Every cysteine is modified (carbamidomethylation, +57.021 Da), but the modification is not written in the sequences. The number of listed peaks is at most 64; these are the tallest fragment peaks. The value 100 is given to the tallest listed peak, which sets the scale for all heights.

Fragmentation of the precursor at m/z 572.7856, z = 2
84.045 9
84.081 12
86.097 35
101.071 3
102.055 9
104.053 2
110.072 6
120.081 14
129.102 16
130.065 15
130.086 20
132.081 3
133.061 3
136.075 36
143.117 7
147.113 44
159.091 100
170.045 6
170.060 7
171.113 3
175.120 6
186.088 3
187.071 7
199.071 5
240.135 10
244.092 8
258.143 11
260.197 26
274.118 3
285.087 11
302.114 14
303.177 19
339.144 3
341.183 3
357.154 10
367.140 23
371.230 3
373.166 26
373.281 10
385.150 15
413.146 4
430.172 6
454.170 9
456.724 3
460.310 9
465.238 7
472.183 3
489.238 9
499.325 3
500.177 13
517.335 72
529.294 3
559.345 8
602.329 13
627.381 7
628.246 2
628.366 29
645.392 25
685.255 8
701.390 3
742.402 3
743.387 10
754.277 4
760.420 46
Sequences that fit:
1. [-17.0265]-QSWDQGSLLK: 0.99
PTMs: cyclisation to pyroglutamate on the N-terminus; Theoretical neutral mass: 1143.5560 Da; Intensity explained: 72%; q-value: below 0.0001; From protein: Uncharacterized protein (SMACR_04858, A0A8S9A0I2); Position in protein: 120-129; Taxon: Sordaria macrospora; Observed mass: 1143.557 Da; Order not shown by the fragments: Q1-S2
Identified fragments: 159.091 is Imm-W; 517.335 is y5+; 760.420 is y7+; 147.113 is y1+; 86.097 is Imm-L/I; 628.366 is y6-NH3+; 260.197 is y2+; 645.392 is y6+; 367.140 is b3-H2O+; 130.086 is y1-NH3+; 129.102 is y1-H2O+; 385.150 is b3+; 302.114 is int WD; 500.177 is b4+; 84.081 is Imm-K-NH3; 258.143 is int GSL; 357.154 is a3+; 743.387 is y7-NH3+; 373.281 is y3+; 240.135 is int GSL-H2O; 84.045 is a1+; 460.310 is y4+; 244.092 is int DQ; 685.255 is b6+; 465.238 is y8-NH3++; 627.381 is y6-H2O+; 430.172 is int WDQ; 199.071 is b2+; 754.277 is b7-H2O+; 499.325 is y5-H2O+; 371.230 is int GSLL; 186.088 is int QG; 274.118 is int SW; 101.071 is Imm-Q; 472.183 is a4+; 742.402 is y7-H2O+

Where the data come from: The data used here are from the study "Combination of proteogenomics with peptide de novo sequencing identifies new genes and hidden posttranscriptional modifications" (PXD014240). The sample comes from Sordaria macrospora. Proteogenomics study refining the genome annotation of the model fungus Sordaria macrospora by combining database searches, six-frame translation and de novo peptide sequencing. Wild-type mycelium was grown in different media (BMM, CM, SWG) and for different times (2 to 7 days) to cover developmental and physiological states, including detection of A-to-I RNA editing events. Proteolysis: trypsin.